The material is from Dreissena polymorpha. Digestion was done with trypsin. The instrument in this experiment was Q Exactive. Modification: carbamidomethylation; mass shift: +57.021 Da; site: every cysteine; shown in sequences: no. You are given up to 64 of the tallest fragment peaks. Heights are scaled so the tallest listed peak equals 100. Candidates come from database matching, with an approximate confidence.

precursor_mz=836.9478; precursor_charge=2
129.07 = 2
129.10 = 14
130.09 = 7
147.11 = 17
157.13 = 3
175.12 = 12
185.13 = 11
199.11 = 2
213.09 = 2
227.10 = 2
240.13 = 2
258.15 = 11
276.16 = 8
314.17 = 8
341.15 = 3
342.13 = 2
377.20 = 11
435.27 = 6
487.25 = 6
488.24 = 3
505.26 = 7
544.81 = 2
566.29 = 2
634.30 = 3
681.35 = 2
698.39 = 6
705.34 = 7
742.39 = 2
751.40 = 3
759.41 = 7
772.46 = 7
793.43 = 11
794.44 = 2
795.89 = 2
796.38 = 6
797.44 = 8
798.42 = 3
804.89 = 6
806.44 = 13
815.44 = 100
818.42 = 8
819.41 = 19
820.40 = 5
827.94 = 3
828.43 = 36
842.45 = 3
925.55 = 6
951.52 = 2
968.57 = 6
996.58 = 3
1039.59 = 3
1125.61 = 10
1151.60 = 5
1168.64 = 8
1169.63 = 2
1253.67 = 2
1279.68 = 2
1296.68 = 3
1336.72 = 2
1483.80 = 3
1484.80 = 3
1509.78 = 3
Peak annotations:
- 129.10: y(1)-H2O
- 130.09: y(1)-NH3
- 147.11: y(1)
- 157.13: a(2)
- 185.13: b(2)
- 258.15: y(2)-H2O
- 276.16: y(2)
- 314.17: b(3)
- 377.20: y(3)
- 487.25: y(4)-H2O
- 488.24: y(4)-NH3
- 505.26: y(4)
- 634.30: y(5)
- 681.35: b(6)-NH3
- 698.39: b(6)
- 705.34: y(6)
- 797.44: b(7)
- 827.94: precursor-H2O++
- 828.43: precursor-NH3++
- 951.52: b(8)-NH3
- 968.57: b(8)
- 1039.59: b(9)
- 1151.60: b(10)-NH3
- 1168.64: b(10)
- 1279.68: b(11)-NH3
- 1296.68: b(11)
- 1509.78: b(13)-NH3
First choice: LAEIDRVK[+43.0058]AEQTEK, 90%
Chemical formula: C70H121N21O26
Monoisotopic mass: 1671.8792 Da
Precursor mass error: +1.1 ppm
Explained intensity: 43%
Bonds covered: 10 of 13
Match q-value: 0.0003
Measured neutral mass: 1671.881 Da